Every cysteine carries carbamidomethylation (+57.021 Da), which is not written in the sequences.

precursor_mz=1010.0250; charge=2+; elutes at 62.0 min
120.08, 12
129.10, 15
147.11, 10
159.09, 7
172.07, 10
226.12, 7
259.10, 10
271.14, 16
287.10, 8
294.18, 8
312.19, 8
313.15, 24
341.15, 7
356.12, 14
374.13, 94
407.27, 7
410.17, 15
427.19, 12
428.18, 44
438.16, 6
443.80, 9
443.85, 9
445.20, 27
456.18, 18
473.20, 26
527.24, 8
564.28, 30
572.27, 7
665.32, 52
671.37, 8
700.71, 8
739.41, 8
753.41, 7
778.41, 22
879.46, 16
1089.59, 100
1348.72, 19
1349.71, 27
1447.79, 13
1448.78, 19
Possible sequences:
1. DSNGVVVSATPITITGSSWK (near certain)
Intensity explained: 68%
Measured neutral mass: 2018.035 Da
Order not shown by the fragments: D1-G4, S8-T10, P11-I12, G16-W19
Assignments: 129.10 = y1-18, 147.11 = y1, 159.09 = imm W, 172.07 = int. NG, 259.10 = int. SNG, 271.14 = int. NGV, 294.18 = int. TPI-18, 312.19 = int. TPI, 356.12 = b4-18, 374.13 = b4, 445.20 = a5, 456.18 = b5-17, 473.20 = b5, 564.28 = y5, 572.27 = b6, 665.32 = y6, 778.41 = y7, 879.46 = y8, 1089.59 = y10, 1348.72 = y13, 1447.79 = y14

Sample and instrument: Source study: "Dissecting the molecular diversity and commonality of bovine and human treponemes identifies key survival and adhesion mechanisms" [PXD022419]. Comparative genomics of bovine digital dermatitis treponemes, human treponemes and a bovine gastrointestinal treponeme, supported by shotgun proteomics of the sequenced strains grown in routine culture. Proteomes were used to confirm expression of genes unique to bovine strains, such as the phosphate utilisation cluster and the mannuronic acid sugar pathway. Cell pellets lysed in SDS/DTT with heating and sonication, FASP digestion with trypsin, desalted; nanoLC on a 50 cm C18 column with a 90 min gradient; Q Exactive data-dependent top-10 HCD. Peptides were generated by digestion with trypsin. Instrument used: Q Exactive.